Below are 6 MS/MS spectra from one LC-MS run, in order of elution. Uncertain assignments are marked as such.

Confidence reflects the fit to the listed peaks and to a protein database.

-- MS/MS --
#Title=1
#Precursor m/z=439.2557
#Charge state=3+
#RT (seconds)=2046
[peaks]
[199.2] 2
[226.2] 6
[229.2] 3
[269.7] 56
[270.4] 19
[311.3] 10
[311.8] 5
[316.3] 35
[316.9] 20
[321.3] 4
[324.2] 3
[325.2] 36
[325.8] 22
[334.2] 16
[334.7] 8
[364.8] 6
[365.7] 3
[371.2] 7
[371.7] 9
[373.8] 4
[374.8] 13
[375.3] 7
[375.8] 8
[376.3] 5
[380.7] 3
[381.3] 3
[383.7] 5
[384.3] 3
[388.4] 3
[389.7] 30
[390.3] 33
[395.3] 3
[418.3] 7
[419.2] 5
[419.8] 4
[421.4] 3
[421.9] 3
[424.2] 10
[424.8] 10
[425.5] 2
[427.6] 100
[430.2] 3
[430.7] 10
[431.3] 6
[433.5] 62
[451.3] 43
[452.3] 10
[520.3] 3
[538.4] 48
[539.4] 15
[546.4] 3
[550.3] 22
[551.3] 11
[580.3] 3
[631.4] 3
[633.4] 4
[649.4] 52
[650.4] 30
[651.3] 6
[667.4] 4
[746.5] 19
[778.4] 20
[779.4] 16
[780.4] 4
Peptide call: DAHLLVESK[TMTpro]
Estimated probability: 0.95
Not ruled out: none
Elemental formula: C52[13C]7H99N13[15N]2O18; Theoretical neutral mass: 1314.7468 Da; Bonds covered: 5 of 8; Protein match: Leucine-rich PPR motif-containing protein, mitochondrial (LRPPRC, P42704); Order taken from the database: D1-H3
Assignments: y2++ at 269.7, b6-H2O++ at 316.3, b3 at 324.2, b6++ at 325.2, y3++ at 334.2, y4-H2O++ at 374.8, y4++ at 383.7, b7++ at 389.7, b8-H2O++ at 424.2, y1 at 451.3, y1 iso1 at 452.3, y2-H2O at 520.3, y2 at 538.4, y2 iso1 at 539.4, b5 at 550.3, b6-H2O at 631.4, b6 at 649.4, y3 at 667.4, b7 at 778.4

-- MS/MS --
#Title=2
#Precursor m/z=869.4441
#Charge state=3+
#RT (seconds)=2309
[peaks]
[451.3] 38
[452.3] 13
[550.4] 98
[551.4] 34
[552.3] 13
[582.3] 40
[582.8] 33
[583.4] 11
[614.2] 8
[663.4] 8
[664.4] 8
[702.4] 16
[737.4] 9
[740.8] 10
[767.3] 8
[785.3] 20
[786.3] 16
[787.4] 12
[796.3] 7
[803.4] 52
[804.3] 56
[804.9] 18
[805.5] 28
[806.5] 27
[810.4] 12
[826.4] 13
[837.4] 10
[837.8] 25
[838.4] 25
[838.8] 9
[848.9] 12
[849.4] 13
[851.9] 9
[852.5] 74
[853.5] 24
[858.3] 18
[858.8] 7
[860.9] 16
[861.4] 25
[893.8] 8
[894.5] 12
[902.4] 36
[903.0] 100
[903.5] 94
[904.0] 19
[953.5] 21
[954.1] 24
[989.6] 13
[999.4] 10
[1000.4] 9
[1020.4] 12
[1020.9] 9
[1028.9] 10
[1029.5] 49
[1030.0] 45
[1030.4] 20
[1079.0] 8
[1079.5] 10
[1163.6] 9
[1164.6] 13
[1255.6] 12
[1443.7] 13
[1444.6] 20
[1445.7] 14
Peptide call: EAQSSQATPVQTSQPDSSNIVK[TMTpro]
Estimated probability: 0.90
Not ruled out: none
Elemental formula: C102[13C]7H181N29[15N]2O42; Theoretical neutral mass: 2605.3156 Da; Bonds covered: 8 of 21; Protein match: 5'-3' exoribonuclease 1 (XRN1, Q8IZH2); Order taken from the database: E1-A7, P9-V10, T12-Q14, P15-N19
Assignments: y1 at 451.3, y1 iso1 at 452.3, y2 at 550.4, y2 iso1 at 551.4, y8++ at 582.3, y3 at 663.4, b7 at 702.4, y11++ at 740.8, b8-H2O at 785.3, y12-NH3++ at 796.3, b8 at 803.4, y12++ at 804.3, y14++ at 903.0, y15++ at 953.5, b10 at 999.4, b20++ at 1029.5, b21++ at 1079.0, y8 at 1163.6, b14 at 1443.7

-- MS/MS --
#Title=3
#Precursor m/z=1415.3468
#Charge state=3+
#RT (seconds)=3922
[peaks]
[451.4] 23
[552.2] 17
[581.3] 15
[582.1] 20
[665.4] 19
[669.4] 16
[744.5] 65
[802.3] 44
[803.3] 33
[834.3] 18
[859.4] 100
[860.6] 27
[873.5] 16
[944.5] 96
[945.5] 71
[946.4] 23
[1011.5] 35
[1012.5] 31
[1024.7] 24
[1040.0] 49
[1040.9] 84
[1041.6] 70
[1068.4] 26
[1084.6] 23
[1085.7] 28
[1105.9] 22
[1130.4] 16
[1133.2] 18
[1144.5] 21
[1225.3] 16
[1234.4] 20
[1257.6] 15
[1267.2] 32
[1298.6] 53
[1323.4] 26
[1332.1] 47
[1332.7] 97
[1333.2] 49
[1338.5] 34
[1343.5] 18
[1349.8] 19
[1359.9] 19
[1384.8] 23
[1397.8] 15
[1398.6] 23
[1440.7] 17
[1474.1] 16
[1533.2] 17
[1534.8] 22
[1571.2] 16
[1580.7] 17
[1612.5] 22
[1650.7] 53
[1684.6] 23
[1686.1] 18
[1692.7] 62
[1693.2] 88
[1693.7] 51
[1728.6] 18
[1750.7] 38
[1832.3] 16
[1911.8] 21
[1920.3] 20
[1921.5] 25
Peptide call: [TMTpro]-VGPADDGPAPSGEEEGEGGGEAGGK[TMTpro]EPAADAAPGPSAAFR via the M+1 peak
Estimated probability: 0.90
Not ruled out: none
Elemental formula: C167[13C]14H278N46[15N]4O67; Theoretical neutral mass: 4242.0234 Da; Bonds covered: 10 of 39; Protein match: General transcription factor 3C polypeptide 4 (GTF3C4, Q9UKN8); Order taken from the database: G2-D5, G7-A9, P10-G18, G19-E26, P27-A28, A29-D30, P33-R40
Assignments: b5 or y21+++ at 744.5, y8 at 802.3, b6 at 859.4, b6 iso1 at 860.6, y9 at 873.5, y10 at 944.5, y10 iso1 at 945.5, b9 at 1084.6, y12 at 1130.4, y22++ at 1144.5, y14 at 1298.6, y31-H2O++ at 1571.2, y31++ at 1580.7, b30++ at 1650.7, b31++ at 1686.1, y34++ at 1693.2, y35++ at 1750.7, y39++ at 1920.3

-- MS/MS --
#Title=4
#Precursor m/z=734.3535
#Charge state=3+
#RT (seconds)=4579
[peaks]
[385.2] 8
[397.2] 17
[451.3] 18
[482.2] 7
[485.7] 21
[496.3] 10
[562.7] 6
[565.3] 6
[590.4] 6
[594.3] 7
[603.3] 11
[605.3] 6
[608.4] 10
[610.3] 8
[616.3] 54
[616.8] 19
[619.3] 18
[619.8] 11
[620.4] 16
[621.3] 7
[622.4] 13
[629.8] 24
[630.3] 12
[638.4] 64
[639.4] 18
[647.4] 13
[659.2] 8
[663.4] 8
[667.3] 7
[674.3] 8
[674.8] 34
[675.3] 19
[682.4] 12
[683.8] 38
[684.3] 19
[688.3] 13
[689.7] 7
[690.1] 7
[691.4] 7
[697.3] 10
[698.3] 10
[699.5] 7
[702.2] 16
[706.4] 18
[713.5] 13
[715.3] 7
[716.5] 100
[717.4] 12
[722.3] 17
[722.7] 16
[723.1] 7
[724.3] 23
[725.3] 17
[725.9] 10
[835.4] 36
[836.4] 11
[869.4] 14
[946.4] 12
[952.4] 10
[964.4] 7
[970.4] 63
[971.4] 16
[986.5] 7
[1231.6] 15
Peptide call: [TMTpro]-SM[Oxidation]GTGDTPGLEVPSS[Phospho]PLR
Estimated probability: 0.80
Not ruled out: [TMTpro]-SM[Oxidation]GTGDTPGLEVPS[Phospho]SPLR, probability 0.15
The peaks do not settle the modification site.
Protein match: Zinc finger C3HC-type protein 1 (ZC3HC1, Q86WB0)
Assignments for the first candidate: y3 at 385.2, b9++ at 562.7, b10-H2O++ at 610.3, y11++ at 616.3, b10++ at 619.3, y6-H3PO4 at 638.4, b11-H2O++ at 674.8, b11++ at 683.8, b4 at 697.3, y13-H2O++ at 715.3, y13++ or b12-H2O++ at 724.3, y7 at 835.4, y7 iso1 at 836.4, b6 at 869.4, y8-H2O at 946.4, b7-H2O at 952.4, y8 at 964.4, b7 at 970.4, b7 iso1 at 971.4, y11 at 1231.6

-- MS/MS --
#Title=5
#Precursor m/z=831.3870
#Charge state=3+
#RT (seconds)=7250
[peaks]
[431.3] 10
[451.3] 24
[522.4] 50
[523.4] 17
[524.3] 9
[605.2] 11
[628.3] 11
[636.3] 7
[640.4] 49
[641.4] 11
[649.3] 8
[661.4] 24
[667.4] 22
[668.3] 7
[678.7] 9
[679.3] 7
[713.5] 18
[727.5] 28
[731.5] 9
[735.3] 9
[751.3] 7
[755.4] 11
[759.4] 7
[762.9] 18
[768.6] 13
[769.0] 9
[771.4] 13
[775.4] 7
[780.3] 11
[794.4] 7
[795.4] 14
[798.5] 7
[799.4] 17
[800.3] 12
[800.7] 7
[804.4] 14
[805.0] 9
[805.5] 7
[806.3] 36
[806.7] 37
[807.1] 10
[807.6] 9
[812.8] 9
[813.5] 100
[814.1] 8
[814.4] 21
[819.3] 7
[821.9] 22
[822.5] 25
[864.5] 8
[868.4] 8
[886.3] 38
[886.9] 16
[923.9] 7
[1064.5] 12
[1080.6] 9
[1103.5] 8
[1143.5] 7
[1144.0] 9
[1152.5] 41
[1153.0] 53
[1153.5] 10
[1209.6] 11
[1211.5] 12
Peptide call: [TMTpro]-AENGQFEEFGQTFGENDVIG
Estimated probability: 0.60
Not ruled out: other, probability 0.40
Assignments: y6-H2O at 628.3, b11++ at 771.4, b5 at 804.4, b12++ at 821.9, b13-H2O++ at 886.3, b14++ at 923.9, b7 at 1080.6, b17++ at 1103.5, b18-H2O++ at 1143.5, b18++ at 1153.0, b8 at 1209.6

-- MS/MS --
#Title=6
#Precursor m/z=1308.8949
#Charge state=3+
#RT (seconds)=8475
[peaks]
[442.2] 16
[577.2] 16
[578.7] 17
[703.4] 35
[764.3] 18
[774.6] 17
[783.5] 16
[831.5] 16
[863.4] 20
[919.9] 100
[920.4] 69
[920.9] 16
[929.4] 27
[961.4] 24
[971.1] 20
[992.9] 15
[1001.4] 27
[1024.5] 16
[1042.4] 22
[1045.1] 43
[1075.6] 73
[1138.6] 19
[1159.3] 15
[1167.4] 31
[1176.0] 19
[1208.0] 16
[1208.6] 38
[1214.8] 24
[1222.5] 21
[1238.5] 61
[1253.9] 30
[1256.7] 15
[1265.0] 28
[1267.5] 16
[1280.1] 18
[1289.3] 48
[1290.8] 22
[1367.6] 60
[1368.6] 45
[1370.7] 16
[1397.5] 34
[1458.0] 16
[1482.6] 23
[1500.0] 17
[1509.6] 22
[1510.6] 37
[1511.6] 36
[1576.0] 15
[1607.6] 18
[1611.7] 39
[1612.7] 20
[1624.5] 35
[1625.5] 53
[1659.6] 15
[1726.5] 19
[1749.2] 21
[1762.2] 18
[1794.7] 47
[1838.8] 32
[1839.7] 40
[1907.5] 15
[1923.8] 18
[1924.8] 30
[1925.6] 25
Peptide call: [TMTpro]-LGLDAGDEYEDENLYEGLNLDDC[Trioxidation]SM[Oxidation]YEDISR
Estimated probability: 0.85
Not ruled out: other, probability 0.15
Elemental formula: C157[13C]7H247N37[15N]2O68S2; Theoretical neutral mass: 3923.6686 Da; Bonds covered: 16 of 30; Protein match: B-cell antigen receptor complex-associated protein alpha chain (CD79A, P11912); Order taken from the database: L1-D4, D7-E8, E12-N13, G17-L18, C23-S24, M25-R31
Assignments: b4 at 703.4, y6-H2O at 764.3, b5 at 774.6, b6 at 831.5, b13++ at 863.4, b14++ at 919.9, y7 at 929.4, b15++ at 1001.4, b8 at 1075.6, y9 at 1167.4, b19++ at 1208.0, b9 at 1238.5, b20++ at 1265.0, b10 at 1367.6, b10 iso1 at 1368.6, b22-H2O++ at 1370.7, y11 at 1397.5, b11 at 1482.6, y12 at 1510.6, y12 iso1 at 1511.6, y26++ at 1576.0, y13-NH3 at 1607.6, b12 or y27++ at 1611.7, y13 at 1624.5, y15 at 1794.7, b14 at 1838.8, b14 iso1 at 1839.7, y16 at 1923.8

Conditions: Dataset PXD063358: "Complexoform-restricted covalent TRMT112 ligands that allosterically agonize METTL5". Derived from Homo sapiens. The sample: strain: Ramos; material: cells; extract: streptavidin enrichment of probe-labelled proteins (protein-directed ABPP); method: TMT multiplex, MS3, Orbitrap; multiplexed conditions: DMSO or competitors FWG-1A, FWG-1B, FWG-2A, FWG-2B (50 µM, 3 h) followed by alkyne probes FWG-3A, FWG-3B, FWG-4A, FWG-4B (10 µM, 1 h); fraction: 04. Digested with trypsin. The fragments were produced by CID. Low-resolution MS/MS; allow 0.5 m/z on fragment masses.